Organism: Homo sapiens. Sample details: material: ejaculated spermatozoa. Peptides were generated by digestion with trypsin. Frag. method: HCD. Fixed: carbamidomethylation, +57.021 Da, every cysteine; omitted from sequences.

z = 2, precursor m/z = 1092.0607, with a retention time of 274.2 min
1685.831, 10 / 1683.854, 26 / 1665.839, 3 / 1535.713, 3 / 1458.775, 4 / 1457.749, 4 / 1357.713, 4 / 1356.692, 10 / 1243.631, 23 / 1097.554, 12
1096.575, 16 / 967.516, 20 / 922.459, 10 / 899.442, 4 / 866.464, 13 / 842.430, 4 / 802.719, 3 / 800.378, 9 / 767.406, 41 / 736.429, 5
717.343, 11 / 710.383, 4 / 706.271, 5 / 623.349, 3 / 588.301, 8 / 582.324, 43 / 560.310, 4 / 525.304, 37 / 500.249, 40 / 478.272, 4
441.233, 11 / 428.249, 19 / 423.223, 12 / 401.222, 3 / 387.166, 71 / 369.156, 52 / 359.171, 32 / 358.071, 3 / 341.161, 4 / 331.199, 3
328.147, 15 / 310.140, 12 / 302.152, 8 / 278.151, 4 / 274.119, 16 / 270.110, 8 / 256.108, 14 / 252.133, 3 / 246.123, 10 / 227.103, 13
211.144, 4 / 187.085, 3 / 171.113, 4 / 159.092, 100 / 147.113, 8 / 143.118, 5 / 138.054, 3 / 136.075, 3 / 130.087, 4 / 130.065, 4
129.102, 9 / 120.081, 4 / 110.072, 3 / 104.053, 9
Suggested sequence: [+42.0106]-ASWLPETLFETVGQGPPPSK - 0.90
Modified residues: acetylation on the N-terminus
Elemental formula: C101H151N23O31
Calculated monoisotopic mass: 2182.0946 Da
Precursor error: +5.6 ppm
Bond coverage: 14 of 19
Organism: Homo sapiens
Observed mass: 2182.107 Da
Fragment assignments:
F immonium	120.081
y1-H2O	129.102
y1-NH3	130.087
y1	147.113
W immonium	159.092
internal LP	211.144
internal PE	227.103
internal SW-CO	246.123
internal GPP	252.133
internal SW-H2O	256.108
internal SW	274.119
y3	331.199
a3	359.171
b3-H2O	369.156
b3	387.166
y4	428.249
internal LPET	441.233
b4	500.249
y5	525.304
y6	582.324
internal PETLF	588.301
y7	710.383
internal PETLFE	717.343
y8	767.406
y16++	842.430
y9	866.464
b8-H2O	922.459
y10	967.516
y11	1096.575
y12	1243.631
y14	1457.749
y16-H2O	1665.839
y16	1683.854